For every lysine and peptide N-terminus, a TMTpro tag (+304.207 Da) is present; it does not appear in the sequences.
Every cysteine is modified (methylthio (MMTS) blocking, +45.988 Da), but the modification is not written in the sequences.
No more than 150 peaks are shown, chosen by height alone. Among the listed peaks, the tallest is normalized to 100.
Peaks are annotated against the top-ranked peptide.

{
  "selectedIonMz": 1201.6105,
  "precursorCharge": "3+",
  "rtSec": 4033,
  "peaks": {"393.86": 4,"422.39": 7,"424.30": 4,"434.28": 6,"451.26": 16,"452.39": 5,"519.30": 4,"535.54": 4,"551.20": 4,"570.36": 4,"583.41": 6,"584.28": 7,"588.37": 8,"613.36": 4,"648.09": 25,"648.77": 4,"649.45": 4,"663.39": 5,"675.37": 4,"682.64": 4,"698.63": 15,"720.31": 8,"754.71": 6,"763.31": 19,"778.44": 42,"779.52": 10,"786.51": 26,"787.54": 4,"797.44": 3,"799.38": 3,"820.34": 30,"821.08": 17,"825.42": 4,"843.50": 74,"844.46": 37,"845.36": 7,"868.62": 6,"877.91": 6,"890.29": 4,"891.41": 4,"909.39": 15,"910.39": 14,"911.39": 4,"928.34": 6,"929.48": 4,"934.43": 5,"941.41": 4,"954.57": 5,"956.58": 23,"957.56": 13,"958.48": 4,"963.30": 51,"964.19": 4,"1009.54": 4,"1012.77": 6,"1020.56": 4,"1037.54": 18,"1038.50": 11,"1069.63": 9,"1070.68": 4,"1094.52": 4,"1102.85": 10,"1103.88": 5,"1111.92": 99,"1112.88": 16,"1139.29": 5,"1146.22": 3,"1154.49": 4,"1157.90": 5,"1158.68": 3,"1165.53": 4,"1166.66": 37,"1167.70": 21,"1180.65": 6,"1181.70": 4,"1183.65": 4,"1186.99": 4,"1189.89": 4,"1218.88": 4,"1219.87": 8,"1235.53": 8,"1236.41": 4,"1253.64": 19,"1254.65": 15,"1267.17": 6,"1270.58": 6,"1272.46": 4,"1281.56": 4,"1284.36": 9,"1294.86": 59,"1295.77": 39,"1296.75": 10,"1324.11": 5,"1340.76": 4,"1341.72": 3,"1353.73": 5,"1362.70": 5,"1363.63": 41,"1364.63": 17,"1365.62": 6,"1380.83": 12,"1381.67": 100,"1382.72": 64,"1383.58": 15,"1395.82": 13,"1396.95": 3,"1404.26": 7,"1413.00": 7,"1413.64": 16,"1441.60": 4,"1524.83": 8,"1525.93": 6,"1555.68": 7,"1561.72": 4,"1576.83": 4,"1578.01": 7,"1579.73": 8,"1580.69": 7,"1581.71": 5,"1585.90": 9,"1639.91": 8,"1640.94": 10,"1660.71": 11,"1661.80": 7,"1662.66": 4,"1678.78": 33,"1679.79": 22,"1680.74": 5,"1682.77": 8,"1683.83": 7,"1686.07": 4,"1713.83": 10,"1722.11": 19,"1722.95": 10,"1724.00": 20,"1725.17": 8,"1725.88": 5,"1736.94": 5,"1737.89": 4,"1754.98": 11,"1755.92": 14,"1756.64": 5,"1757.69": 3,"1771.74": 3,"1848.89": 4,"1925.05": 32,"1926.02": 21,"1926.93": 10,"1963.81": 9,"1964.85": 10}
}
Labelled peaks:
- b1, 434.28
- y1, 451.26
- y1 13C, 452.39
- y2, 588.37
- y9(2+), 648.09
- b4, 663.39
- y10(2+), 698.63
- b5, 778.44
- b5 13C, 779.52
- y4, 786.51
- y4 13C, 787.54
- y5, 843.50
- y5 13C, 844.46
- b6, 909.39
- y6, 956.58
- y6 13C, 957.56
- y15(2+), 963.30
- y16(2+), 1012.77
- b7, 1037.54
- b7 13C, 1038.50
- y7, 1069.63
- y7 13C, 1070.68
- y18-18(2+), 1102.85
- y18(2+), 1111.92
- b8, 1166.66
- b8 13C, 1167.70
- b9-18, 1235.53
- b9-18 13C, 1236.41
- b9, 1253.64
- b9 13C, 1254.65
- y9, 1294.86
- y9 13C, 1295.77
- b10-18, 1363.63
- b23(2+), 1380.83
- b10, 1381.67
- b10 13C, 1382.72
- y10, 1395.82
- y10 13C, 1396.95
- y23(2+), 1413.64
- y11, 1524.83
- y11 13C, 1525.93
- b12-18, 1561.72
- b12, 1579.73
- b12 13C, 1580.69
- y12, 1639.91
- y12 13C, 1640.94
- b13, 1678.78
- b13 13C, 1679.79
- y13-18, 1736.94
- y13-18 13C, 1737.89
- y13, 1754.98
- y13 13C, 1755.92
- b15, 1848.89
- y15, 1925.05
- y15 13C, 1926.02
Candidate: EAGTDMQESQPTVGLDDETPQLLGPTHK
Chance of being right: 99%
Modifications: only the fixed ones; Molecular formula: C141[13C]14H250N36[15N]4O55S; Theoretical neutral mass: 3601.8067 Da; Bonds covered: 21 of 27; From protein: Transcription termination factor 1 (TTF1, Q15361); Protein positions: 245-272; Order not fixed by the main ion series: A2-T4, P11-T12, G14-L15, P20-Q21, P25-T26

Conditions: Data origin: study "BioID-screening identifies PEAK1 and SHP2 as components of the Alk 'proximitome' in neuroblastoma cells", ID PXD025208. The sample comes from Homo sapiens. The sample: strain: neuroblastoma cell line expressing inducible ALK-BirA*; material: cells; extract: streptavidin pull-down of biotinylated proteins. The proteins had been digested by trypsin. The instrument was Orbitrap Fusion Lumos, and the fragmentation method was CID. MS2 resolution: low (0.5 m/z tolerance).